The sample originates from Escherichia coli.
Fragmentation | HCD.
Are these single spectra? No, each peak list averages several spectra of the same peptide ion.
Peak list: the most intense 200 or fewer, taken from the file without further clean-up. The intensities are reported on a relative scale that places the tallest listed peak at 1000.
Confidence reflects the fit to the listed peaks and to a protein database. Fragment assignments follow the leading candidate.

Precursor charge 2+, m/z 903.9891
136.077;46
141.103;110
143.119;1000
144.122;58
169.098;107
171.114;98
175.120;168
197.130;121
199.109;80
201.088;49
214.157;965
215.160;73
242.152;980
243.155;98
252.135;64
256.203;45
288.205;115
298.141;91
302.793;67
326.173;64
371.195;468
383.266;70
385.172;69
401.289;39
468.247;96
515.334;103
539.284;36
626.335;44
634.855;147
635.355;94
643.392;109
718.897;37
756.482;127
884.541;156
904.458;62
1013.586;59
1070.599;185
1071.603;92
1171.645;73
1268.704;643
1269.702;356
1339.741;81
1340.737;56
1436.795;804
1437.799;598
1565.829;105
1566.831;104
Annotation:
175.120	y1
288.205	y2
401.289	y3
515.334	y4
643.392	y5
756.482	y6
884.541	y7
1013.586	y8
1070.599	y9
1171.645	y10
1268.704	y11
634.855	y11++
1339.741	y12
1436.795	y13
718.897	y13++
1565.829	y14
171.114	b1
242.152	b2
371.195	b3
468.247	b4
539.284	b5
626.335	y11-NH3++
143.119	a1
214.157	a2
141.103	internal-PA-CO
169.098	internal-PA
199.109	internal-PT
201.088	internal-AE
298.141	internal-AEP
385.172	internal-PTGE
144.122	a1 isotope
215.160	a2 isotope
243.155	b2 isotope
635.355	y11++ isotope
1071.603	y9 isotope
1269.702	y11 isotope
1340.737	y12 isotope
1437.799	y13 isotope
1566.831	y14 isotope
First choice: (+57.02)-LAEPAPTGEQLQNILR
ID confidence: high, 99%
Elemental formula: C78H131N23O26; Monoisotopic mass: 1805.9636 Da; Share of listed intensity explained: 94%; Bonds covered: 15 of 15; Taxon: Escherichia coli; Stretches of unproven order: none